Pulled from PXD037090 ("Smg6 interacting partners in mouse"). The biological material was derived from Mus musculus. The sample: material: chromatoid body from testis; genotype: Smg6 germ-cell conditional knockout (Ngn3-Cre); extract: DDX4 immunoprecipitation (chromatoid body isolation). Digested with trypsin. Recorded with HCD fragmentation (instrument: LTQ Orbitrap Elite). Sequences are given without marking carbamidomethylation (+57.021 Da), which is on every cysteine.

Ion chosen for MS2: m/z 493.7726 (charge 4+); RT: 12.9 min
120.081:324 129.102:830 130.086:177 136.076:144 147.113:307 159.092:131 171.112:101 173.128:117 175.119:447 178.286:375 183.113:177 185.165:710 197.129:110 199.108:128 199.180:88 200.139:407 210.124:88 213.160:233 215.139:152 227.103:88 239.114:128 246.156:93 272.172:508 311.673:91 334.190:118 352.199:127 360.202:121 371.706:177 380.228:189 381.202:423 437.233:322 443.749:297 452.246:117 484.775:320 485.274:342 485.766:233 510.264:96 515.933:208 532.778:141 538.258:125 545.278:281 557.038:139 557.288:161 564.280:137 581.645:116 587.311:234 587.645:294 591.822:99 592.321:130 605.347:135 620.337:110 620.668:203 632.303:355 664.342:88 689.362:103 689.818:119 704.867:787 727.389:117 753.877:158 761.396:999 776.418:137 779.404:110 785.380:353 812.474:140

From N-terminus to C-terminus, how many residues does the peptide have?
Length: 16 residues.

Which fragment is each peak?
y1 +R (175.119), y2 +P (272.172), y4 +YE (564.280), y6 +SK (779.404), y9(2+) +KFQ (591.822), y11(2+) +PE (704.867), y12(3+) +H (515.933), y14(3+) +LT (587.311), y15(3+) +V (620.337), b2 +LV (213.160), y6-18 (761.396), y6-18(2+) (381.202), a2 (185.165), internal-LTH-18 (334.190), internal-LTH (352.199), imm. F (120.081), imm. Y (136.076), y14(3+) iso1 (587.645), y9(2+) iso1 (592.321), y15(3+) iso1 (620.668)

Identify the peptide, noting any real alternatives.
LVLTHPEKFQSKYEPR
Probability: 0.99

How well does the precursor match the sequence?
Expected m/z 493.7717; deviation +1.8 ppm.

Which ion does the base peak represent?
The peak at m/z 761.396 belongs to y6-18, i.e. the last 6 residues (SKYEPR), charge 1+ after loss of water.